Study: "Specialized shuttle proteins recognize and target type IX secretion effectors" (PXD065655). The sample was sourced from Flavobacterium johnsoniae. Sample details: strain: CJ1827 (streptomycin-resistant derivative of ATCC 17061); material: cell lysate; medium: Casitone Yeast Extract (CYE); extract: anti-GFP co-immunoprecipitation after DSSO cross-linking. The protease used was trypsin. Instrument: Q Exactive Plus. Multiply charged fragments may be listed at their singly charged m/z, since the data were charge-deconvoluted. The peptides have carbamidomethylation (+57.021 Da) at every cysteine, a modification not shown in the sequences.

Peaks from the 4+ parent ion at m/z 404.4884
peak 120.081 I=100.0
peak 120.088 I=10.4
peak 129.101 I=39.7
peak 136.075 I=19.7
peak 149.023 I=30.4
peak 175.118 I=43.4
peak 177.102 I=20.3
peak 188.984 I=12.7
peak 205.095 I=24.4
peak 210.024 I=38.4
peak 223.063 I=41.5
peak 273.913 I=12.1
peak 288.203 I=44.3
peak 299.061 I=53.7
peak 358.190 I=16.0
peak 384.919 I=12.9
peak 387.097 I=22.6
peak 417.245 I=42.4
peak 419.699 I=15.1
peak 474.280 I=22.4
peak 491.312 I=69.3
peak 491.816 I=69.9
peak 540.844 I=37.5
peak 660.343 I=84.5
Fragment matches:
175.12	y1 +R
288.20	y2 +L
417.25	y3 +E
491.31	y8++
540.84	y9++ +V
358.19	b7-H2O++
120.08	immonium F
491.82	y8++ isotope
Best match: DKFGSVVRPVLELR
Match confidence: probable, 90%
Formula: C73H123N21O20
Mass error: -0.5 ppm
Bond coverage: 5 of 13
Protein match: Periplasmic beta-glucosidase (SAMN05444388_101366, A0A1M5GDM2)